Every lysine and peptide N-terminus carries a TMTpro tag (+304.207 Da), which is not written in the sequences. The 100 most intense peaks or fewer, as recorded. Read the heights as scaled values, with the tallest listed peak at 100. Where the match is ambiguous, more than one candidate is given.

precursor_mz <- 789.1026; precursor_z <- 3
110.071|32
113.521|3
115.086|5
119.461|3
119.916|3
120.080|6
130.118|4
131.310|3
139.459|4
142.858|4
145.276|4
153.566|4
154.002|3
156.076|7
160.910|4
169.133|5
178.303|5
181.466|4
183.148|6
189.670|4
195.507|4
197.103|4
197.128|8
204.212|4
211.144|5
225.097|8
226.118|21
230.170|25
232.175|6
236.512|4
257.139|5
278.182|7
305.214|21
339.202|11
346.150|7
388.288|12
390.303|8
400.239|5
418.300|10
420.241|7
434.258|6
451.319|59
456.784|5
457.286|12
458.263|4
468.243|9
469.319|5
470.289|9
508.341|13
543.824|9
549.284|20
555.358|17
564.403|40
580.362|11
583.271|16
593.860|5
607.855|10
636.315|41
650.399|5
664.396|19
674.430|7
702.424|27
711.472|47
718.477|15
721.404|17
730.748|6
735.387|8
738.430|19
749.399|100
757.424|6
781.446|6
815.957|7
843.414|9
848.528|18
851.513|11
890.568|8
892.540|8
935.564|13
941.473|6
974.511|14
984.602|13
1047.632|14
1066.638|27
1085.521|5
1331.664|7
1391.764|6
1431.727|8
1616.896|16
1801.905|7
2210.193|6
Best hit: EDSIPQLEDVSHFLK
Estimated probability: 99%
Modified residues: only the fixed ones; Formula: C94[13C]14H171N21[15N]4O33; Calculated monoisotopic mass: 2364.2822 Da; Error: +1.6 ppm; Intensity explained: 51%; Backbone bonds with an ion: 11 of 14; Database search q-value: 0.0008; Protein: Tyrosine 3-monooxygenase (Th, P24529); Protein positions: 267-281; Protein's organism: Mus musculus; Neutral mass: 2364.286 Da; Residues whose order the peaks leave open: P5-Q6, L7-D9
Fragment ions: 110.071: H immonium, 120.080: F immonium, 183.148: internal IP-28, 197.103: internal SH-28, 211.144: internal IP, 225.097: internal SH, 226.118: internal PQ, 305.214: tag ion, 339.202: internal IPQ, 434.258: b1, 451.319: y1, 468.243: internal PQLE, 549.284: b2, 564.403: y2, 583.271: internal PQLED, 636.315: b3, 711.472: y3, 721.404: a4, 749.399: b4, 848.528: y4, 935.564: y5, 974.511: b6, 1331.664: b9, 1616.896: y11, 1801.905: b13

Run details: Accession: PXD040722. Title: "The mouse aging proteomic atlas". Species of origin: Mus musculus. The enzyme used for digestion was trypsin. Instrument: Orbitrap Fusion Lumos.